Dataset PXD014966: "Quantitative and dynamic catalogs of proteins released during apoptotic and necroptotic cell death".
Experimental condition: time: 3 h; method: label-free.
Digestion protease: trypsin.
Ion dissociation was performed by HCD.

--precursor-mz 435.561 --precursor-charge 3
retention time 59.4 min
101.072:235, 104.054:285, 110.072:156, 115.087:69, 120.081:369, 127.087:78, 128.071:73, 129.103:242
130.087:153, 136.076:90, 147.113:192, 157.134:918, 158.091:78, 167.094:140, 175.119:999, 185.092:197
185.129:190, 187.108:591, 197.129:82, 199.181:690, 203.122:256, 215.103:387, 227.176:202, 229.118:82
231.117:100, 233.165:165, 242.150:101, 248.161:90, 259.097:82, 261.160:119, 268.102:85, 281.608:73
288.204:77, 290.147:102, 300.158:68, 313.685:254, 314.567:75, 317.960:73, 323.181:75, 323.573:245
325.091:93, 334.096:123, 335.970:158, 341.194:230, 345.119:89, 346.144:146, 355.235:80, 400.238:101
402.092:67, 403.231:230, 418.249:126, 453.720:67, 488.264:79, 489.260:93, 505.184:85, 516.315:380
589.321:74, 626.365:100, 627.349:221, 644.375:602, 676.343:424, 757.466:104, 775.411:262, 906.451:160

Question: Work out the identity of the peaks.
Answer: 104.054 is imm. M, 110.072 is imm. H, 120.081 is imm. F, 129.103 is y1-H2O, 130.087 is y1-NH3, 147.113 is y1, 157.134 is a2, 185.129 is b2, 300.158 is b3, 323.181 is y2-H2O, 341.194 is y2, 346.144 is internal DVM, 488.264 is y3, 676.343 is y5, 775.411 is y6, 906.451 is y7

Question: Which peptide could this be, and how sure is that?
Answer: ALDVMVSTFH(cam)K, probability 90%

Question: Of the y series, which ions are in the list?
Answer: y1, y2, y3, y5, y6 and y7.

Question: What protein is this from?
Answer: Protein S100-A4 (S100A4, P26447), residues 8 to 18.